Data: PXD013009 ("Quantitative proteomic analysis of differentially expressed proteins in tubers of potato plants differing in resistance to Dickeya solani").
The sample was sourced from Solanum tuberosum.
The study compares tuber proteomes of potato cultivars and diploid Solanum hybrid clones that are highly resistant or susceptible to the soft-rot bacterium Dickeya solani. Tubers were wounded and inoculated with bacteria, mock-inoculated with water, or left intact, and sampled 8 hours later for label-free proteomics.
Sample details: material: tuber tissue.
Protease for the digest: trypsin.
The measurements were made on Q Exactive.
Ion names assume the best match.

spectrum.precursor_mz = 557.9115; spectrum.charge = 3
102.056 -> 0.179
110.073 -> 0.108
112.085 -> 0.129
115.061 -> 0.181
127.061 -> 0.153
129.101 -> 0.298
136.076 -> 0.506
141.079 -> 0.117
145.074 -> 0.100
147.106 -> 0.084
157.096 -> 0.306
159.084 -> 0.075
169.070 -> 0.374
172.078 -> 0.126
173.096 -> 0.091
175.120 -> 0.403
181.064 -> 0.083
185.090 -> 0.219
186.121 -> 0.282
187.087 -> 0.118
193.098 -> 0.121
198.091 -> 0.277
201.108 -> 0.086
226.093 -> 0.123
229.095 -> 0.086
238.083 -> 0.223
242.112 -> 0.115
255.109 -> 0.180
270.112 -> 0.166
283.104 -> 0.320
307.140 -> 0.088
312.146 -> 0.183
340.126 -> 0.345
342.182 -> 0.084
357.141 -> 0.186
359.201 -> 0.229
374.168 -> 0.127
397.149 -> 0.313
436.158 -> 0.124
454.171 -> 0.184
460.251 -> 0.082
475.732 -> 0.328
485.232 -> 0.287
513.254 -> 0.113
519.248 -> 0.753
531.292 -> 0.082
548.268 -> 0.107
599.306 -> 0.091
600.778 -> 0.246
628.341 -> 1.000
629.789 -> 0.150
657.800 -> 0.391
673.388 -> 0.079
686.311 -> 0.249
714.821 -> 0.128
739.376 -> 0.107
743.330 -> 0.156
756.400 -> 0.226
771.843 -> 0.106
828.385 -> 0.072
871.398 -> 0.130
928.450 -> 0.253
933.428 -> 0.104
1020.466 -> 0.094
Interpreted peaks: y1+ at 175.120, y11++ at 475.732, y12++ at 519.248, y13++ at 600.778, y15++ at 657.800, y16++ at 686.311, y17++ at 714.821, y18++ at 743.330, y19++ at 771.843, y11-NH3+ at 933.428, y12-NH3+ at 1020.466, b4-H2O+ at 283.104, b5-H2O+ at 340.126, b6-H2O+ at 397.149, b7-H2O+ at 454.171, a1+ at 102.056, internal GGGG at 229.095, imm Y at 136.076
Plausible peptides:
- EGGGGGGYSGGGGGYGGGRR (confidence 0.90)
PTMs: none
Elemental formula: C66H98N26O26
Calculated monoisotopic mass: 1670.7146 Da
Precursor mass error: -1.1 ppm
Intensity explained: 38%
Neutral mass: 1670.713 Da
Residues the ladder does not order: G10-R19